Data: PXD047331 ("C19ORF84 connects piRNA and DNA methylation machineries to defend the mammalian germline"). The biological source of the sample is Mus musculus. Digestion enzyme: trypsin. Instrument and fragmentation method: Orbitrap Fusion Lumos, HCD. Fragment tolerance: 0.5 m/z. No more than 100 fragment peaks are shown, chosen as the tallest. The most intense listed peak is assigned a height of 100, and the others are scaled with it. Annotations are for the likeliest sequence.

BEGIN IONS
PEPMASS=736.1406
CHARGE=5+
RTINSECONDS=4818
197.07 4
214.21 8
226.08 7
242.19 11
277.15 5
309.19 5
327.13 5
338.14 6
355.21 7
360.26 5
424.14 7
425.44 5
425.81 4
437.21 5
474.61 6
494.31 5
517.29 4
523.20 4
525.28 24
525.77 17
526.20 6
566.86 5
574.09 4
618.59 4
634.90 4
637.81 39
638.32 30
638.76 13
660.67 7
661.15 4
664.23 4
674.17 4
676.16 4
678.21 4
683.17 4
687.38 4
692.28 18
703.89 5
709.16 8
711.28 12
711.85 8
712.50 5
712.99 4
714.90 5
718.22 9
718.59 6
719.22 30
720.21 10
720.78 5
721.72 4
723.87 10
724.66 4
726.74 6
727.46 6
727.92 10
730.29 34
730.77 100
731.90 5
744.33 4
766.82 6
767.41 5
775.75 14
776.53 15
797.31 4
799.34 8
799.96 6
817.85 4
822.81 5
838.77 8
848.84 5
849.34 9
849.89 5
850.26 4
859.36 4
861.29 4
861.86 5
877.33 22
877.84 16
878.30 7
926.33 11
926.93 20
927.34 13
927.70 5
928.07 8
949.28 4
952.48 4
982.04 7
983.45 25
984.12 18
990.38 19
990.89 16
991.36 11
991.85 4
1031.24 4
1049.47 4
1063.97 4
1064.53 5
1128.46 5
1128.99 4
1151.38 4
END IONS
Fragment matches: b4-H2O 309.19 | b4 327.13 | b5 424.14 | b6 523.20 | y9²⁺ 525.28 | y11²⁺ 637.81 | b7 638.32 | y12²⁺ 711.28 | y6 718.22 | y14²⁺ 849.34 | b18²⁺ 926.33 | y8 952.48 | b10 983.45 | b19²⁺ 990.38 | y9 1049.47
Suggested sequence: PASAPVDDTESLHSQGEEEFEM[+15.9949]PQPPHGHVLHR
ID confidence: 0.99
Could also be: nothing close
Chemical formula: C157H234N46O55S
Calculated monoisotopic mass: 3675.6648 Da
Error: +0.5 ppm
Cleavages seen: 12 of 32
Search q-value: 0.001
Precursor neutral mass: 3675.667 Da
Order not shown by the fragments: P1-A4, D8-E10, S11-E18, F20-E21, P23-Q24, P26-H27, G28-R33